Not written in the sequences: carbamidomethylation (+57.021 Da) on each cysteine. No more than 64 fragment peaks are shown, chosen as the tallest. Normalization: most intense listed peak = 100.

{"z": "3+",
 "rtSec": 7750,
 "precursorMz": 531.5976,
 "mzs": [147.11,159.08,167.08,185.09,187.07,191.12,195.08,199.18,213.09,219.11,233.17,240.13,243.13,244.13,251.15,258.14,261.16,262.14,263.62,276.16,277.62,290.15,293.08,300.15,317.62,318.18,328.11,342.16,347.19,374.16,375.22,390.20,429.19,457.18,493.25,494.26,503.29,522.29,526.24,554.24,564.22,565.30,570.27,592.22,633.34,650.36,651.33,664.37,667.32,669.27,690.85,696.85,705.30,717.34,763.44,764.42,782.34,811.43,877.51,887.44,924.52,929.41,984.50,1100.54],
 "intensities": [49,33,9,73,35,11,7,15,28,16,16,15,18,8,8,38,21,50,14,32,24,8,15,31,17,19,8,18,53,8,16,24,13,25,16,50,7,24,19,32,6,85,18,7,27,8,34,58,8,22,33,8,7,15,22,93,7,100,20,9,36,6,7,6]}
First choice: DPN[Deamidated]GFHLFVAFAEK
Posterior probability: 0.99
Runners-up: none
Modifications: deamidation on N3
Molecular formula: C76H105N17O21
Calculated mass: 1591.7671 Da
Matched intensity: 58%
Backbone bonds with an ion: 11 of 13
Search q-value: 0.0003
Ions assigned:
147.11,y1
276.16,y2
347.19,y3
494.26,y4
565.30,y5
664.37,y6
811.43,y7
924.52,y8
633.34,y11^2
690.85,y12^2
493.25,y13^3
213.09,b2
328.11,b3
669.27,b6
782.34,b7
929.41,b8
258.14,y2-H2O
195.08,b2-H2O
185.09,a2
191.12,AF-CO internal
219.11,AF internal
233.17,LF-CO internal
251.15,HL internal
261.16,LF internal
290.15,AFA internal
318.18,FVA internal
342.16,GFH internal
457.18,N[Deamidated]GFH internal
554.24,PN[Deamidated]GFH internal
667.32,PN[Deamidated]GFHL internal

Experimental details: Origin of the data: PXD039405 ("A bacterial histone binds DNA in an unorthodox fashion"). Whole cell extracts or sucrose-gradient fractions digested with LysC/trypsin (iST PreOmics kit); nano-LC C18 with DMSO/formic acid gradients; data-dependent positive mode on Q Exactive (HCD) or LTQ Orbitrap Velos (CID); MaxQuant label-free quantification. Conditions of this sample: organism: Bdellovibrio bacteriovorus; material: cells; extract: whole cell extract; method: Q Exactive, HCD, 120 min gradient. The sample was digested using trypsin. MS/MS fragmentation: HCD.